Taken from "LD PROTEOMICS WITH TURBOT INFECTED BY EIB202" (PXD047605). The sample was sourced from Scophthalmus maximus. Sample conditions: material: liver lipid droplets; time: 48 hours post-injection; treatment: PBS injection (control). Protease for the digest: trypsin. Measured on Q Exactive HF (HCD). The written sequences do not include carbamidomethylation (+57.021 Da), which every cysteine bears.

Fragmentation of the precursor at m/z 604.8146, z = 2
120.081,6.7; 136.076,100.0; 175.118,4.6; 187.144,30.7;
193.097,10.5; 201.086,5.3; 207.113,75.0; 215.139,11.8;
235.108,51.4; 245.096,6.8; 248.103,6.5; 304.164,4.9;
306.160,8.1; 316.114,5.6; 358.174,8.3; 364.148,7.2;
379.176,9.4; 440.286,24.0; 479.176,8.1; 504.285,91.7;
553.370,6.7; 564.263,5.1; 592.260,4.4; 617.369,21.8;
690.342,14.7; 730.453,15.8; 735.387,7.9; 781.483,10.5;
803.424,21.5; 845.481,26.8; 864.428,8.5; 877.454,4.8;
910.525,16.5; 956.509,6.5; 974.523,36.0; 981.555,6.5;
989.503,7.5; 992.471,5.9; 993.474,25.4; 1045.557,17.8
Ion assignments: y4 504.285; y5 617.369; y6 730.453; y7 845.481; y8 974.523; y9 1045.557; b2 235.108; b3 364.148; b4 479.176; b5 592.260; y4-CH4SO 440.286; y5-CH4SO 553.370; y7-CH4SO 781.483; y8-CH4SO 910.525; y8-H2O 956.509; y9-CH4SO 981.555; a2 207.113; a5 564.263; int(AE) 201.086; int(PM[Oxidation]) 245.096; int(AED) 316.114; imm(Y) 136.076
Call: YAEDLLPM[Oxidation]LK - firm, 99%
Modifications: oxidation on M8; Monoisotopic mass: 1207.6159 Da; Share of listed intensity explained: 74%; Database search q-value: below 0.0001; Measured neutral mass: 1207.615 Da; Residues whose order the peaks leave open: P7-K10